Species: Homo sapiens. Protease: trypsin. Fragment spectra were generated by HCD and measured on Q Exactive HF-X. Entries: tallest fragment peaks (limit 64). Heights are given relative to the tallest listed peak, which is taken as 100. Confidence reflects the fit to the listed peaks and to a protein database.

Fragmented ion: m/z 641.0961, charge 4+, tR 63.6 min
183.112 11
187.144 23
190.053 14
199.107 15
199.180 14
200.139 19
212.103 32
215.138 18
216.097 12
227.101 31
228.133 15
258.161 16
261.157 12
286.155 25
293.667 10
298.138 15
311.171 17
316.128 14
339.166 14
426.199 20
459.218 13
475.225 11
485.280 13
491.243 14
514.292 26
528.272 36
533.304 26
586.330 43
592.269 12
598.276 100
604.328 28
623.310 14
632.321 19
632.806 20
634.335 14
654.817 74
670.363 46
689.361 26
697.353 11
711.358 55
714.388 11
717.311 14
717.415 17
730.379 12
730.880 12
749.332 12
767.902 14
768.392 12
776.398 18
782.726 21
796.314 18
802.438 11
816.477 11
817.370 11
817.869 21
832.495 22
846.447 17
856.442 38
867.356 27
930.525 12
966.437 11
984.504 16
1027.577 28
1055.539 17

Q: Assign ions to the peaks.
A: 491.243: y4; 604.328: y5; 717.415: y6; 816.477: y7; 930.525: y8; 1027.577: y9; 514.292: y9^2; 286.155: b2; 598.276: b10^2; 654.817: b11^2; 711.358: b12^2; 767.902: b13^2; 293.667: y5-H2O^2; 311.171: int(PNV)

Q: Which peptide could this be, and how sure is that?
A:
1. RENISHNTQDILIPNVLLSQEK	99%

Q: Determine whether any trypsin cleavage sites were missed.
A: Missed cleavage count: 1; located after R1.

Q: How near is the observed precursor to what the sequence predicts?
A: Using the theoretical m/z of 641.0975, one obtains an error of -2.2 ppm.

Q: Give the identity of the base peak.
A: You are looking at b10^2 at m/z 598.276, which corresponds to the first 10 residues (RENISHNTQD), charge 2+.

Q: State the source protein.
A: A-kinase anchor protein 13 (AKAP13, Q12802), residues 1105 to 1126.